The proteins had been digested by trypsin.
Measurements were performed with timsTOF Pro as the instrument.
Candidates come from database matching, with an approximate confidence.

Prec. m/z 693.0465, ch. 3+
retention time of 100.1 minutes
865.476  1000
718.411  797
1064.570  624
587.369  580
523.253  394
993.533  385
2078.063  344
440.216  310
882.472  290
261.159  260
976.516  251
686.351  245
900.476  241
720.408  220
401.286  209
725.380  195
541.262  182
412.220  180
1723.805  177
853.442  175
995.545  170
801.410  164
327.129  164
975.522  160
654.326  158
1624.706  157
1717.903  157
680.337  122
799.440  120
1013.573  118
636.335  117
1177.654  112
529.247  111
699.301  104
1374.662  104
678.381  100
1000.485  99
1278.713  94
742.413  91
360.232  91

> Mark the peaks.
261.159  b2
327.129  int PND
360.232  b3
401.286  y3
440.216  int PNDI
541.262  int PNDIT
587.369  y4
686.351  b6
718.411  y5
799.440  b7
865.476  y6
882.472  b8-H2O
900.476  b8
976.516  y7-NH3
993.533  y7
995.545  b9-H2O
1013.573  b9
1064.570  y8
1177.654  y9
1278.713  y10
1717.903  y14

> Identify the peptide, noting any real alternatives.
FLVPNDITIAQFMWIIR (very strong, 99%)